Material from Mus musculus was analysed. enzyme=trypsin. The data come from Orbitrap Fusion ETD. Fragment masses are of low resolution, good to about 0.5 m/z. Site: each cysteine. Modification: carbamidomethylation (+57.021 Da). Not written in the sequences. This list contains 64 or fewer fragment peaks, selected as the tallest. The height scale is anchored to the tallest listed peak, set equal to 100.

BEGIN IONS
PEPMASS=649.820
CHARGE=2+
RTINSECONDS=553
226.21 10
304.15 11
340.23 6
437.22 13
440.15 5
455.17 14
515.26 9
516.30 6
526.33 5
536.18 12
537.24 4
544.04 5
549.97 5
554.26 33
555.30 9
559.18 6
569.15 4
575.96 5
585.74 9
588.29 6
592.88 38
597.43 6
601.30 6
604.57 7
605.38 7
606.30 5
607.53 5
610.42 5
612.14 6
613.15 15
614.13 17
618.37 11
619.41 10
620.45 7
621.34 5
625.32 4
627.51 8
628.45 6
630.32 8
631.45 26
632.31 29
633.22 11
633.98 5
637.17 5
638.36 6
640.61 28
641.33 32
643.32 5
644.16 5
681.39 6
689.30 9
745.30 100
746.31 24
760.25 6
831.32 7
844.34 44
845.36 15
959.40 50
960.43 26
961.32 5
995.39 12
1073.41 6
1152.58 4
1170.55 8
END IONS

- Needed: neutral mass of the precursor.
  It comes to 1297.625 Da, via (m/z − 1.00728) × 2.

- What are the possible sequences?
  1. GGPKDVPNTEER (confidence 99%)

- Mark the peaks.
  y2	304.15
y6	745.30
y7	844.34
y8	959.40
y10++	592.88
b4	340.23
b5	455.17
b6	554.26
b10	995.39
y5-H2O	630.32
b5-H2O	437.22
b6-H2O	536.18
a6	526.33
parent-H2O++	640.61
b6 M+1	555.30
y6 M+1	746.31
y7 M+1	845.36
y8 M+1	960.43

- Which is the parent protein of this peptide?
  Nuclear receptor coactivator 4 (Ncoa4, Q5U4H9), residues 517 to 528.

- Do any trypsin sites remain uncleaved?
  Missed after K4; count 1.

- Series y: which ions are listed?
  y2, y6, y7, y8 and y10.

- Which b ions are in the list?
  b4, b5, b6 and b10.